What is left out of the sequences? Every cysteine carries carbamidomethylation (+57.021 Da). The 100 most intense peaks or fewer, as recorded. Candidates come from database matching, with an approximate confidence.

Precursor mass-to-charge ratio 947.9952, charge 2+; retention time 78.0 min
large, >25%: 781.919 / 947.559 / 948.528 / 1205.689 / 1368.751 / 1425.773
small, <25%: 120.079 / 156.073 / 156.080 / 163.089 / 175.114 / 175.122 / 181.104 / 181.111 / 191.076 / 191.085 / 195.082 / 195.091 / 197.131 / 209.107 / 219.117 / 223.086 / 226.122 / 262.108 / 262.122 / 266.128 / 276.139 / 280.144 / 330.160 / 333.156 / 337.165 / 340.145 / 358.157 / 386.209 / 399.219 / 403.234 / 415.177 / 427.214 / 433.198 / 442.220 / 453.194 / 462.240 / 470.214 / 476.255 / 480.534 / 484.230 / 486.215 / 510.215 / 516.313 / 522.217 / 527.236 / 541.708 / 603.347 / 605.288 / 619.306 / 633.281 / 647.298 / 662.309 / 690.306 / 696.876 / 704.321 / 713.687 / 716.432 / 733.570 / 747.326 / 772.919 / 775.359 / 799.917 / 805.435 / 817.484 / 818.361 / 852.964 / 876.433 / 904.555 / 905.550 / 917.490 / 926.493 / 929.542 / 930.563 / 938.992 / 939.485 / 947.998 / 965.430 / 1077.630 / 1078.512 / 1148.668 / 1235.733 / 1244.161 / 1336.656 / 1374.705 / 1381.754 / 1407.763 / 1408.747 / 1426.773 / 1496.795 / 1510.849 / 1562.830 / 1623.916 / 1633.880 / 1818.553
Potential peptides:
* (+43.01)-FAAHGYGAFLTLSILDR - 99%
PTMs: carbamylation on the N-terminus
Calculated monoisotopic mass: 1893.9737 Da
From protein: Proteasome subunit beta type-2 (PSMB2, P49721)
Organism: Homo sapiens
Order not shown by the fragments: L15-D16
Matched peaks: y13 at 1425.77; y12 at 1368.75; y11 at 1205.69; y14(2+) at 781.92; y9 at 1077.63; b2 at 262.12; y1 at 175.12; y14 at 1562.83; y8 at 930.56; b5 at 527.24; b4 at 470.21; y7 at 817.48; y10 at 1148.67; y5 at 603.35; b1 at 191.09; b3 at 333.16; y6 at 716.43; y15 at 1633.88; y4 at 516.31; a4 at 442.22; y13-NH3 at 1408.75; y14-H2O(2+) at 772.92; parent(2+) at 948.00; y3 at 403.23; a6 at 662.31; parent-H2O(2+) at 938.99; b8 at 818.36; b6 at 690.31; b7 at 747.33; y13 isotope at 1426.77; internal-AAHG at 337.17; b9 at 965.43; y13-H2O at 1407.76; parent-H2O(2+) isotope at 939.49; y3-NH3 at 386.21; y16(2+) at 852.96; b10 at 1078.51; a1 at 163.09; imm. F at 120.08

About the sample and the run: Organism: Homo sapiens. Fragmentation | HCD.